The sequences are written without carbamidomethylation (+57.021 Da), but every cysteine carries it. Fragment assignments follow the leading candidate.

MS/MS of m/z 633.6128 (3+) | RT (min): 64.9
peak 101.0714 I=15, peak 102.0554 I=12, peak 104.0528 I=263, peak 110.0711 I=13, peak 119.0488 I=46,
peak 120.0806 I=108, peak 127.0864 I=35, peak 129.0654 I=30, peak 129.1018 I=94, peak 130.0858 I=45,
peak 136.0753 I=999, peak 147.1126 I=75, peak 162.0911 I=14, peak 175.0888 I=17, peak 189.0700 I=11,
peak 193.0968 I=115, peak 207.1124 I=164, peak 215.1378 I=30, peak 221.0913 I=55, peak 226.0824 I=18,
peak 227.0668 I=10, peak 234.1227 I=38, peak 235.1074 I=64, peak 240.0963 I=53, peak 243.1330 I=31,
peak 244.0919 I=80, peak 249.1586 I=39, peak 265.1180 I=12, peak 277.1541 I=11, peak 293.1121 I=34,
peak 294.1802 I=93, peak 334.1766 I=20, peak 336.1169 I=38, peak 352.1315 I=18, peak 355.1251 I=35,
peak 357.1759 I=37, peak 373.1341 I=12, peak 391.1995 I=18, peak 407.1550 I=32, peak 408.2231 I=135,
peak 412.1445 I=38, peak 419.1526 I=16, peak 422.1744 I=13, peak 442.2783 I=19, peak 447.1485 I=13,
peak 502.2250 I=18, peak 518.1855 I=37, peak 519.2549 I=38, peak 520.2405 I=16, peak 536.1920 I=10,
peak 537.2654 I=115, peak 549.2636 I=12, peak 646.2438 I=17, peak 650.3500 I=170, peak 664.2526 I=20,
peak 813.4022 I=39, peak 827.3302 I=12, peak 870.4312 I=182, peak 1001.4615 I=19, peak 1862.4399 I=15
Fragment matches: 147.1126 is y1; 294.1802 is y2; 408.2231 is y3; 537.2654 is y4; 650.3500 is y5; 870.4312 is y7; 235.1074 is b2; 664.2526 is b6; 129.1018 is y1-H2O; 130.0858 is y1-NH3; 277.1541 is y2-NH3; 391.1995 is y3-NH3; 519.2549 is y4-H2O; 520.2405 is y4-NH3; 646.2438 is b6-H2O; 207.1124 is a2; 189.0700 is int MG; 193.0968 is int GY-CO; 215.1378 is int LE-CO; 221.0913 is int GY; 243.1330 is int LE; 244.0919 is int QD; 265.1180 is int YE-CO; 293.1121 is int YE; 334.1766 is int GYL; 336.1169 is int DGY; 352.1315 is int MGY; 355.1251 is int EQD-H2O; 357.1759 is int LEN; 373.1341 is int EQD; 407.1550 is int DGYA; 101.0714 is imm(Q); 102.0554 is imm(E); 104.0528 is imm(M); 120.0806 is imm(F); 136.0753 is imm(Y)
Peptide call: AYEQDGYAMGYLENFK, 0.99
Mods: none; Calculated monoisotopic mass: 1897.8193 Da; Bond coverage: 8 of 15; Observed mass: 1897.817 Da; Order taken from the database: A1-Y2, E3-G6, Y7-M9, G10-Y11

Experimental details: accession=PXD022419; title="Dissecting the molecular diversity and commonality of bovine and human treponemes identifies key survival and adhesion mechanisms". Recorded for this sample: material: cell pellet. Digestion enzyme: trypsin. Instrument for these spectra: Q Exactive.